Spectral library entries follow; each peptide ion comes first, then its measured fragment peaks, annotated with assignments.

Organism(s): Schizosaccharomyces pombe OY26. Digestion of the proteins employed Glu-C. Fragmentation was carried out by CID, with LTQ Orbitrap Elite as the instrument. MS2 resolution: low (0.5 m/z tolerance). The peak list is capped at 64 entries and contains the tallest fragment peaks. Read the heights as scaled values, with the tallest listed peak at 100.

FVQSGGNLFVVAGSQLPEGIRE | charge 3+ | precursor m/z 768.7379
304.1 <13> y2
305.2 <3>
474.2 <4> y4
525.5 <4>
574.6 <4>
579.0 <5> y11 2+
601.7 <4>
603.4 <5> y5
610.6 <5>
628.6 <4> y12 2+
635.7 <4>
639.2 <5>
659.0 <3>
671.3 <5>
682.6 <4>
687.2 <3>
693.3 <3>
700.4 <63> y6
701.3 <18> y6 iso1
714.6 <3>
720.0 <4>
734.4 <3>
737.7 <5>
782.5 <3>
786.5 <3> b8-NH3
793.7 <3>
794.5 <3>
803.2 <49> b16 2+
804.5 <4>
813.4 <16> y7
814.4 <7> y7 iso1
853.6 <5>
879.9 <5>
909.8 <3>
916.0 <4> b18 2+
922.6 <4>
932.8 <3>
933.8 <12>
942.9 <6>
944.4 <3> b19 2+
945.3 <4>
946.2 <7>
950.7 <6>
951.6 <3>
952.6 <5>
965.3 <4>
986.9 <4>
990.2 <4>
991.4 <4>
1001.3 <100> b20 2+
1002.1 <19>
1014.2 <8>
1021.1 <4>
1030.0 <6>
1049.5 <10> b10
1050.5 <9>
1079.1 <4>
1080.0 <6>
1085.5 <4> y10
1086.7 <4>
1148.6 <10> b11
1149.5 <5> b11 iso1
1220.7 <3>
1605.8 <3>
Match confidence: 99%

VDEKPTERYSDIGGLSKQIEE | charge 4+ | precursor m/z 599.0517
259.0 <4>
277.0 <2> y2
444.6 <17>
486.0 <3>
497.9 <2>
499.1 <2>
516.9 <4>
543.8 <2>
547.1 <2>
548.1 <2>
554.4 <6>
557.9 <5>
562.5 <2>
563.7 <3>
566.6 <2>
568.2 <2>
569.2 <2> b5
571.3 <3>
604.8 <2>
620.1 <2>
626.3 <2>
630.3 <2>
646.3 <4> y5
647.4 <6>
651.0 <2>
655.4 <2>
657.2 <3>
658.8 <2>
659.8 <7>
660.5 <66> b11 2+
662.5 <3>
663.6 <9>
668.8 <6>
679.6 <3>
687.7 <2>
690.2 <2>
695.0 <8>
697.0 <6>
699.9 <2>
700.7 <10>
701.5 <2>
703.4 <2>
706.6 <41> b19 3+
709.7 <2>
711.2 <2>
712.1 <3>
715.4 <2> y6-H2O
717.7 <8>
733.4 <11> y6
734.4 <3> y6 iso1
737.7 <5>
740.1 <3>
743.7 <13> b20-H2O 3+ or b20-NH3 3+
746.3 <9> b13 2+
749.6 <100> b20 3+
750.4 <3>
760.0 <3>
765.2 <2>
767.2 <2>
774.6 <31> b14 2+
791.5 <2>
831.2 <17> b15 2+
874.6 <7>
938.6 <3>
Match confidence: 99%

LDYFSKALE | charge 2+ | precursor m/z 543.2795
183.0 <16>
201.0 <15>
229.2 <34> b2
232.1 <11>
261.2 <9> y2
283.1 <11>
341.6 <8>
392.2 <25> b3
400.2 <9>
409.1 <9>
426.3 <9>
429.3 <29> y7 2+
443.3 <13> y4-NH3
446.5 <14>
447.3 <8>
455.9 <32>
460.4 <29> y4
476.0 <11>
485.2 <8>
492.0 <9>
493.2 <24>
494.3 <14>
503.3 <8>
507.2 <11>
508.4 <24>
511.1 <24>
517.3 <32>
518.2 <13>
547.3 <35> y5
548.5 <16>
569.0 <8>
570.0 <9>
574.0 <28>
578.5 <23>
587.3 <9>
591.0 <8>
591.8 <21>
617.6 <12>
626.4 <11> b5
627.0 <10>
641.4 <8>
647.4 <18>
648.1 <21>
649.7 <13>
674.6 <12>
676.8 <9>
694.3 <91> y6
695.4 <26> y6 iso1
700.8 <35>
708.7 <38>
710.3 <9>
714.3 <10>
734.1 <9>
756.9 <10>
782.0 <14>
782.8 <8>
825.4 <20> b7
827.4 <13>
857.4 <100> y7
858.4 <50> y7 iso1
920.6 <14>
938.5 <45> b8
939.6 <26> b8 iso1
972.4 <18> y8
Match confidence: 99%